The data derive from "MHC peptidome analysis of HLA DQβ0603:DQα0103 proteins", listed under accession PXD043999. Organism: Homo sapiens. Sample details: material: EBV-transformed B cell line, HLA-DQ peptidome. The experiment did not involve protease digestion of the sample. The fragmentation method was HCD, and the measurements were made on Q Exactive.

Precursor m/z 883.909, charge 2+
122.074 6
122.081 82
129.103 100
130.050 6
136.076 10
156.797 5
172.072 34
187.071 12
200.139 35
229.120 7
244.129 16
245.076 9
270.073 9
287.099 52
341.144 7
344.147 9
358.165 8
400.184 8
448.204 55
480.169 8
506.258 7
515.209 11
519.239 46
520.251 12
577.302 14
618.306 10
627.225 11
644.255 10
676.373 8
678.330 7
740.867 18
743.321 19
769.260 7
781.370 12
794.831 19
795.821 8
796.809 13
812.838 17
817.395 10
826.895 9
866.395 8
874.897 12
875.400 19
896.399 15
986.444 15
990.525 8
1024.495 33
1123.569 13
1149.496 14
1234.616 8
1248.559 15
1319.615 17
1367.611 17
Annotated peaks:
imm Y 136.076
b2+ 172.072
GE internal 187.071
AK internal 200.139
DL internal 229.120
KD internal 244.129
y2-H2O+ 245.076
b3-NH3+ 270.073
b3+ 287.099
DLD internal 344.147
b4+ 400.184
y4+ 448.204
VKDY internal 506.258
b5+ 515.209
y5+ 519.239
y6+ 618.306
b6-NH3+ 627.225
b6+ 644.255
y13++ 740.867
b7+ 743.321
y7+ 781.370
b15++ 817.395
y15++ 826.895
prec-H2O++ 874.897
prec-NH3++ 875.400
y8+ 896.399
b9+ 986.444
y9+ 1024.495
y10+ 1123.569
b10+ 1149.496
y11-H2O+ 1234.616
b11+ 1248.559
b12+ 1319.615
y12+ 1367.611
Call: NGDLDEVKDYVAKGED, very strong
Modifications: none; Calculated monoisotopic mass: 1765.8006 Da; Backbone bonds with an ion: 13 of 15; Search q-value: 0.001; Observed mass: 1765.803 Da; Stretches of unproven order: K13-E15